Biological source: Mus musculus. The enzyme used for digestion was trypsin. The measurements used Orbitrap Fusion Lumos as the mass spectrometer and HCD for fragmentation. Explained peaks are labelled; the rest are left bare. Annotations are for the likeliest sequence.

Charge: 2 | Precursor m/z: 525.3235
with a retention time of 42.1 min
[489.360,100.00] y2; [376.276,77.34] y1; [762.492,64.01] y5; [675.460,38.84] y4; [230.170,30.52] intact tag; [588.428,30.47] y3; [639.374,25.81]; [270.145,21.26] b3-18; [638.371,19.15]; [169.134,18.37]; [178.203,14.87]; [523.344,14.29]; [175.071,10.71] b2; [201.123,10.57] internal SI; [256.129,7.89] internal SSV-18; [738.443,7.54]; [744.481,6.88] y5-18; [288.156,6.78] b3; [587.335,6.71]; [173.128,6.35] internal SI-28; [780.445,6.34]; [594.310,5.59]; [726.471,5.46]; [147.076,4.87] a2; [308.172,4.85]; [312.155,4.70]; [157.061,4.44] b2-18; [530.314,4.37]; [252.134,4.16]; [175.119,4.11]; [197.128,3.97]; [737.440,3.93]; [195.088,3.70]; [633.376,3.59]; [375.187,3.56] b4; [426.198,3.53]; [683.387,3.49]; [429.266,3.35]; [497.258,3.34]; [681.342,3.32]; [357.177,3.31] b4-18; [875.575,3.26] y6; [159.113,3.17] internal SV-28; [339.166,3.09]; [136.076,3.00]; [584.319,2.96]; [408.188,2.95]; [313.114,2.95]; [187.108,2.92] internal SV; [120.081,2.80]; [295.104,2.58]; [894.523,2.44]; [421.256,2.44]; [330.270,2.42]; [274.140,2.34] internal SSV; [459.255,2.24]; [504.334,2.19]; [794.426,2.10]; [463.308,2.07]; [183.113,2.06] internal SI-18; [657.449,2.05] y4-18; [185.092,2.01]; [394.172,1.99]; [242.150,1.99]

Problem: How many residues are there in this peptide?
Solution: Peptide length = 8 residues.

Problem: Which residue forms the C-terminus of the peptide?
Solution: Residue: lysine (K).

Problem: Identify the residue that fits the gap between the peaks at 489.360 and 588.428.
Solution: Here the gap is 99.068, a match for valine (V) with its residue mass of 99.068.

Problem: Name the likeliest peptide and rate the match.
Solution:
  SSISSVLK[+229.1629]: confident, 99%

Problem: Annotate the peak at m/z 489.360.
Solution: m/z 489.360 is due to y2, that is, the last 2 residues (LK), charge 1+.

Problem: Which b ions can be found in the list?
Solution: b2, b3 and b4.

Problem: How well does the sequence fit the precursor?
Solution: Theory gives m/z 525.3238; the error is then -0.6 ppm.

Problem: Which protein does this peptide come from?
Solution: RNA-binding protein FXR1 (Fxr1, Q61584), residues 492 to 499; it is shared, with other genes numbering 1.